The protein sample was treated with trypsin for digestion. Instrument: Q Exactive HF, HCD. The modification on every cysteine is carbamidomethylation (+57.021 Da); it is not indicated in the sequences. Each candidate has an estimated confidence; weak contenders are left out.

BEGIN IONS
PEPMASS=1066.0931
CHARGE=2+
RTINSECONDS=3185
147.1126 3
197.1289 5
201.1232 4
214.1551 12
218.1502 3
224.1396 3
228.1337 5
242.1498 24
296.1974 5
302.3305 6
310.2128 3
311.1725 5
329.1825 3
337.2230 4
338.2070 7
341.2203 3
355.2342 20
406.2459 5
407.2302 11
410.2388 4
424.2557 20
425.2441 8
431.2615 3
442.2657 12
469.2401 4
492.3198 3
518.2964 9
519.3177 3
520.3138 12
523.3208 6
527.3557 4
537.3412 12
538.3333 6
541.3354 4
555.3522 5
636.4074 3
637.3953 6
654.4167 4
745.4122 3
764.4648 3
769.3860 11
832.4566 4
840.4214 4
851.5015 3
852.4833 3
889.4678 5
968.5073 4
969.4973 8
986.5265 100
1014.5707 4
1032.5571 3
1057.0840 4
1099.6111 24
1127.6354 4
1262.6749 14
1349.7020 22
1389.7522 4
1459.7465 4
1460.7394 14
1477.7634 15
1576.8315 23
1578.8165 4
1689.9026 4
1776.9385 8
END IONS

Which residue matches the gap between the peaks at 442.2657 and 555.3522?
The two peaks differ by 113.0865; this matches leucine or isoleucine (L/I), residue mass 113.0841.

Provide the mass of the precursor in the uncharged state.
Take the m/z, subtract 1.00728, multiply what remains by 2, and you get 2130.172 Da.

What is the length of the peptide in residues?
20 residues in total.

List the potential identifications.
QLISIVQSYLPGSNLSNVAK
Certainty: almost certain, 99%

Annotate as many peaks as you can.
* 147.1126 = y(1)
* 201.1232 = y(2)-NH3
* 214.1551 = a(2)
* 218.1502 = y(2)
* 224.1396 = b(2)-H2O
* 228.1337 = internal VQ
* 242.1498 = b(2)
* 337.2230 = b(3)-H2O
* 338.2070 = b(3)-NH3
* 341.2203 = internal IVQ
* 355.2342 = b(3)
* 424.2557 = b(4)-H2O
* 425.2441 = b(4)-NH3
* 431.2615 = y(4)
* 442.2657 = b(4)
* 469.2401 = internal PGSNL
* 518.2964 = y(5)
* 527.3557 = a(5)
* 537.3412 = b(5)-H2O
* 555.3522 = b(5)
* 636.4074 = b(6)-H2O
* 637.3953 = b(6)-NH3
* 654.4167 = b(6)
* 745.4122 = y(7)
* 764.4648 = b(7)-H2O
* 832.4566 = y(8)
* 851.5015 = b(8)-H2O
* 852.4833 = b(8)-NH3
* 889.4678 = y(9)
* 968.5073 = y(10)-H2O
* 969.4973 = y(10)-NH3
* 986.5265 = y(10)
* 1014.5707 = b(9)-H2O
* 1057.0840 = prec-H2O²⁺
* 1099.6111 = y(11)
* 1127.6354 = b(10)-H2O
* 1262.6749 = y(12)
* 1349.7020 = y(13)
* 1459.7465 = y(14)-H2O
* 1460.7394 = y(14)-NH3
* 1477.7634 = y(14)
* 1576.8315 = y(15)
* 1689.9026 = y(16)
* 1776.9385 = y(17)